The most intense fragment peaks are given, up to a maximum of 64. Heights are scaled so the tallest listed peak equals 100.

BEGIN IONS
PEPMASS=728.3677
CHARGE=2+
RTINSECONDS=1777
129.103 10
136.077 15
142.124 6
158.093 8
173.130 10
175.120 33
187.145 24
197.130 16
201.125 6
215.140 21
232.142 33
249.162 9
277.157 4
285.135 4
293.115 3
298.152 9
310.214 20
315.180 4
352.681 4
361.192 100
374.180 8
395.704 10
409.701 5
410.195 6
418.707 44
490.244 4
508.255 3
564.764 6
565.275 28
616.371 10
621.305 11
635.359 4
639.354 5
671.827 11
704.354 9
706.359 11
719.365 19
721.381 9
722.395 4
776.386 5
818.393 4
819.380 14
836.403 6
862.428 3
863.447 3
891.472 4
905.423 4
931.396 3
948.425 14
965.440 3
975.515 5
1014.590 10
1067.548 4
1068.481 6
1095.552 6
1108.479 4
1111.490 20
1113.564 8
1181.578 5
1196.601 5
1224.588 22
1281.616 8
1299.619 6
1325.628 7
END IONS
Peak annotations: 175.120 (y1 +R), 232.142 (y2 +G), 508.255 (y4 +FQ[Deamidated]), 565.275 (y5 +G), 721.381 (y6 +R), 361.192 (y6^2), 836.403 (y7 +D), 418.707 (y7^2), 965.440 (y8 +E), 564.764 (y9^2 +Y), 621.305 (y10^2 +L), 671.827 (y11^2 +T), 215.140 (b2 +IT), 891.472 (b7), 1095.552 (b9 +GF), 1224.588 (b10 +Q[Deamidated]), 1281.616 (b11 +G), 158.093 (y1-NH3), 490.244 (y4-H2O), 704.354 (y6-NH3), 352.681 (y6-NH3^2), 818.393 (y7-H2O), 819.380 (y7-NH3), 409.701 (y7-H2O^2), 410.195 (y7-NH3^2), 948.425 (y8-NH3), 1111.490 (y9-NH3), 1325.628 (y11-NH3), 197.130 (b2-H2O), 310.214 (b3-H2O), 187.145 (a2), 1196.601 (a10), 719.365 (precursor-H2O^2), 249.162 (int LY-CO), 277.157 (int LY), 293.115 (int YE), 136.077 (imm. Y)
Proposed peptide: ITLYEDRGFQ[Deamidated]GR
Probability correct: 0.95
Mass error: +3.7 ppm
Matched intensity: 77%
Bond coverage: 11 of 11
Neutral mass: 1454.721 Da

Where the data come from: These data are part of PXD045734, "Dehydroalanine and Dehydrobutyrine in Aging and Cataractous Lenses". Sample origin: Homo sapiens. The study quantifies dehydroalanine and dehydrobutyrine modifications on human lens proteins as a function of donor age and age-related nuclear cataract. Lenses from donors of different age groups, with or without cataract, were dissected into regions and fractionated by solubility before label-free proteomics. Conditions of this sample: material: lens fiber cells; extract: urea-insoluble fraction. Proteins were digested with trypsin. Instrument used: Q Exactive. Fragmentation used: HCD.